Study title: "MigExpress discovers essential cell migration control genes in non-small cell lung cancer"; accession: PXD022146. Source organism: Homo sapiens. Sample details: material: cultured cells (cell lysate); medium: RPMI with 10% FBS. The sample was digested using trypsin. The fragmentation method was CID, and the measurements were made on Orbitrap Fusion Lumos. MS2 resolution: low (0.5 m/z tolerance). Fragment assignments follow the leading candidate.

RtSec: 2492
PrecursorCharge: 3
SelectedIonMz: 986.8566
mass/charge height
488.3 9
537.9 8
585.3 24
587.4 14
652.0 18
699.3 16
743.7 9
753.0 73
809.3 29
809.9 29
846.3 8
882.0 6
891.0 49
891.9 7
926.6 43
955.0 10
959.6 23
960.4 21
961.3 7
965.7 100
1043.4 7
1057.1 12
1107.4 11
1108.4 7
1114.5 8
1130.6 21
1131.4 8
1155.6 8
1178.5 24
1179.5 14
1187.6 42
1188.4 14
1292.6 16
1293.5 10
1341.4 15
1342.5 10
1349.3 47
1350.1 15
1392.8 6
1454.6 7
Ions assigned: {"585.3": "y5", "699.3": "y6", "960.4": "y8", "1107.4": "y9", "1341.4": "y11", "1454.6": "y12", "537.9": "b5++", "652.0": "b7++", "753.0": "b9++", "809.9": "b10++", "891.0": "b11++", "926.6": "b12++", "1130.6": "b15++", "1187.6": "b16++", "1292.6": "b18++", "1349.3": "b19++", "1392.8": "b20++", "1155.6": "b6-H2O", "882.0": "b11-H2O++", "488.3": "b4++ or y4", "587.4": "b6++ or b1", "846.3": "y7 or b3", "1057.1": "y18++ or b14++", "1178.5": "y10 or b16-H2O++", "961.3": "y8 isotope", "1108.4": "y9 isotope", "1342.5": "y11 isotope"}
Leading candidate: (tmt)-K(tmt)GW(ox)EVVESDLYAM(ox)NFNPIISR (prob. 40%); or none of these (prob. 60%)
Precursor neutral mass: 2957.548 Da